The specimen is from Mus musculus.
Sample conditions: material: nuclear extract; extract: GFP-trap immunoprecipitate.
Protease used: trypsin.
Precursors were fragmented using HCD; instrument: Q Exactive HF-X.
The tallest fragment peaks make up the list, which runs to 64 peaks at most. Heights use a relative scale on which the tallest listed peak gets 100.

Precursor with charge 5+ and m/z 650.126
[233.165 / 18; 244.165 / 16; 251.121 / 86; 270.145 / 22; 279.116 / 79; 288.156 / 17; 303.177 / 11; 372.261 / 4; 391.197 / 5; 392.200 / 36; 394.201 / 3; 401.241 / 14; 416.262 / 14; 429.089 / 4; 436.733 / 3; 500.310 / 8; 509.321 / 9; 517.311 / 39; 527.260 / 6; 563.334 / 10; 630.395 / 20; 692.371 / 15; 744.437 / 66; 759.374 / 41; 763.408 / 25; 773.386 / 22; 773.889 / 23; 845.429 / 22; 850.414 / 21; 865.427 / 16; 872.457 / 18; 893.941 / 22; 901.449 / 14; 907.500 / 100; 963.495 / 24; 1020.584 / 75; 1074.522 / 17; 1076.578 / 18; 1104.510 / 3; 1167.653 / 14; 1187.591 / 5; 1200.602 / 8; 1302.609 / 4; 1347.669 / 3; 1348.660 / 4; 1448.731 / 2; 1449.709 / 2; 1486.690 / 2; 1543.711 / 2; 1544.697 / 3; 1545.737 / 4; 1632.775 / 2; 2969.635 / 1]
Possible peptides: {"SSIIVAADESTISWGPSPTFGELGYGDHKPK": "99%"}
Theoretical neutral mass: 3245.5881 Da | Matched intensity: 22% | Backbone bonds with an ion: 15 of 30 | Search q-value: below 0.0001
Ions assigned: 244.165 y2 | 270.145 b3-H2O | 288.156 b3 | 372.261 y3 | 401.241 b4 | 500.310 b5 | 509.321 y4 | 773.386 y14(2+) | 773.889 y14(2+) 13C | 865.427 y16(2+) | 893.941 y17(2+) | 901.449 y8 | 1074.522 b11 | 1200.602 y11 | 1347.669 y12 | 1448.731 y13 | 1632.775 y15
Likely also present: MFLYNLTLQR, charge 2, m/z 649.85; its peaks: 279.116 b2 | 303.177 y2 | 392.200 b3 | 416.262 y3 | 517.311 y4 | 630.395 y5 | 744.437 y6 | 907.500 y7 | 1020.584 y8 | 1167.653 y9